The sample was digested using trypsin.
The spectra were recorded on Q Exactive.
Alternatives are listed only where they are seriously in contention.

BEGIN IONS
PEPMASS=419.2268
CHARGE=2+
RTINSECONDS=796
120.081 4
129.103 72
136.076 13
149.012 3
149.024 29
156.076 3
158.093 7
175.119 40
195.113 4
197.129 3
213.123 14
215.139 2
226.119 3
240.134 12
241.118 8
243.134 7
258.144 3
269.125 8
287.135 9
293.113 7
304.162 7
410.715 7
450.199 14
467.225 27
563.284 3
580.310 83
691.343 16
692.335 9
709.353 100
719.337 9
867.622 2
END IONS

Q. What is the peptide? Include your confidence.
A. KETFANK (prob. 85%)

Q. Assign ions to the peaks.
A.
  240.134 y(4)^2+
  580.310 y(5)
  709.353 y(6)
  258.144 b(2)
  691.343 b(6)
  129.103 y(1)-H2O
  563.284 y(5)-NH3
  241.118 b(2)-NH3
  410.715 p-NH3^2+
  120.081 imm(F)

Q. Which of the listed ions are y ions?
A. y4, y5 and y6.

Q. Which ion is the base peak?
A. Assignment for m/z 709.353: y(6), i.e. the last 6 residues (ETFANK), charge 1+.

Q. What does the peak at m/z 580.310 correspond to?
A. mz=580.310; ion=y(5); description=the last 5 residues (TFANK), charge 1+